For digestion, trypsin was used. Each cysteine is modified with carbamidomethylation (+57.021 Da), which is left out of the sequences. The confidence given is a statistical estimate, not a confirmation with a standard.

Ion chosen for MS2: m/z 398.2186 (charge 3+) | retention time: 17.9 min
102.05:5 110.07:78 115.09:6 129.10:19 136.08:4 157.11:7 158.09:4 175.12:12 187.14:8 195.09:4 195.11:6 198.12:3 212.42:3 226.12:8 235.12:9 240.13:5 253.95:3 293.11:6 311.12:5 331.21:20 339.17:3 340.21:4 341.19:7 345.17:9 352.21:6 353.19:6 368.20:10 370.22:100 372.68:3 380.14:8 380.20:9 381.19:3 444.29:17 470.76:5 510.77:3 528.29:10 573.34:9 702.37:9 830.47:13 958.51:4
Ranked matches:
1) HPQKEELGVR: confident, 99%
Mods: none | Matched intensity: 48% | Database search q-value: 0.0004
Fragment ions: 110.07 -> immonium H | 331.21 -> y3 | 444.29 -> y4 | 830.47 -> y7 | 175.12 -> y1 | 528.29 -> y9²⁺ | 573.34 -> y5 | 345.17 -> b3-H2O | 702.37 -> y6 | 235.12 -> b2 | 226.12 -> internal-PQ | 157.11 -> y1-H2O | 102.05 -> immonium E | 470.76 -> y8-H2O²⁺ | 158.09 -> y1-NH3 | 198.12 -> internal-PQ-CO